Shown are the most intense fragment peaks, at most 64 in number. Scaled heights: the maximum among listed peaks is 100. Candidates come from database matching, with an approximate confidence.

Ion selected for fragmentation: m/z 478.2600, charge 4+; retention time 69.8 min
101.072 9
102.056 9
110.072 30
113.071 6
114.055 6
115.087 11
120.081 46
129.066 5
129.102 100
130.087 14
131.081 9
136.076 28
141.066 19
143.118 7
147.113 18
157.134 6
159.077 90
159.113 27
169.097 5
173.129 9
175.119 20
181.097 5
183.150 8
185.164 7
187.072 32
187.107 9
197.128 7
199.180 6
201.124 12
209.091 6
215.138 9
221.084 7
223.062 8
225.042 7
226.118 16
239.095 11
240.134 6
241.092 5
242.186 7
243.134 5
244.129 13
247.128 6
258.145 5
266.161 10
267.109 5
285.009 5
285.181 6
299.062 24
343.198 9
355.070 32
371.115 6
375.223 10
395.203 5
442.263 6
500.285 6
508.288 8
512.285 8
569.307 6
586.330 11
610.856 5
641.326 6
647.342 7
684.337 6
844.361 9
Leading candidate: DAASVDKVLELKEHKLD, 90%
Modified residues: none
Theoretical neutral mass: 1909.0157 Da
Mass error: -2.5 ppm
Explained intensity: 27%
Backbone bonds with an ion: 5 of 16
Protein match: Heterogeneous nuclear ribonucleoprotein D-like (HNRNPDL, O14979)
Taxon: Homo sapiens
Precursor neutral mass: 1909.011 Da
Order taken from the database: D1-A2, A3-K12, L16-D17
Explained peaks: immonium E = 102.056, immonium H = 110.072, a2 = 159.077, b2 = 187.072, internal ASV-H2O = 240.134, y2 = 247.128, internal ASV = 258.145, internal VDK = 343.198, y3 = 375.223, internal KEH = 395.203, internal VDKV = 442.263, internal LKEH = 508.288, y4 = 512.285, y5 = 641.326

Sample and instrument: Sample: Homo sapiens. Sample conditions: material: peripheral blood mononuclear cells; treatment: inflammatory stimulation plus dexamethasone; extract: nuclear proteins; method: Q Exactive LC-MS/MS. MS2 fragmentation method: HCD.